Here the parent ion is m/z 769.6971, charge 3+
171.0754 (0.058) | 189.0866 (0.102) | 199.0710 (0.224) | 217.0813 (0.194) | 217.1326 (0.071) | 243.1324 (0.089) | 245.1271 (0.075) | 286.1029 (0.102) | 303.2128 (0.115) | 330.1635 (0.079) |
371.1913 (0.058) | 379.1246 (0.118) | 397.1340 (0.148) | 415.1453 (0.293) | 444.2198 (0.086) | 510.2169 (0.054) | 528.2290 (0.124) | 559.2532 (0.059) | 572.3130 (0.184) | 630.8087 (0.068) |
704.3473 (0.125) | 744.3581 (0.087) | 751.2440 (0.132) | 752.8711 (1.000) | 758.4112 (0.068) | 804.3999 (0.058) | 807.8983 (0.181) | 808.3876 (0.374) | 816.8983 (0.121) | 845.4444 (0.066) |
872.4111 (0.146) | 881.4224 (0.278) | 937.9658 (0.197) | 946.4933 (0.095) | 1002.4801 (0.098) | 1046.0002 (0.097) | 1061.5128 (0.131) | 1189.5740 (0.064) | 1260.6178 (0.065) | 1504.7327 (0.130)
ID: ESSELEQPFAQDTSSVGPDRK
Estimated probability: 99%
Modifications: none | Formula: C96H151N27O39 | Error: +1.4 ppm | Explained intensity: 90%
Peak labels:
171.0754 (0.058) [unknown] | 189.0866 (0.102) [a2] | 199.0710 (0.224) [b2-18] | 217.0813 (0.194) [b2] | 217.1326 (0.071) [internal PF-28] | 243.1324 (0.089) [internal EL] | 245.1271 (0.075) [internal PF] | 286.1029 (0.102) [b3-18] | 303.2128 (0.115) [y2] | 330.1635 (0.079) [internal SEL] |
371.1913 (0.058) [y7-17^2] | 379.1246 (0.118) [unknown] | 397.1340 (0.148) [unknown] | 415.1453 (0.293) [b4-18] | 444.2198 (0.086) [internal QPFA] | 510.2169 (0.054) [unknown] | 528.2290 (0.124) [b5-18] | 559.2532 (0.059) [internal PFAQD] | 572.3130 (0.184) [y5] | 630.8087 (0.068) [y12^2] |
704.3473 (0.125) [y13^2] | 744.3581 (0.087) [y14-17^2] | 751.2440 (0.132) [unknown] | 752.8711 (1.000) [y14^2] | 758.4112 (0.068) [y7] | 804.3999 (0.058) [unknown] | 807.8983 (0.181) [y15-18^2] | 808.3876 (0.374) [y15-17^2] | 816.8983 (0.121) [y15^2] | 845.4444 (0.066) [y8] |
872.4111 (0.146) [y16-18^2] | 881.4224 (0.278) [y16^2] | 937.9658 (0.197) [y17^2] | 946.4933 (0.095) [y9] | 1002.4801 (0.098) [y18^2] | 1046.0002 (0.097) [y19^2] | 1061.5128 (0.131) [y10] | 1189.5740 (0.064) [y11] | 1260.6178 (0.065) [y12] | 1504.7327 (0.130) [y14]

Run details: The specimen is from Homo sapiens. Dissociation method: HCD.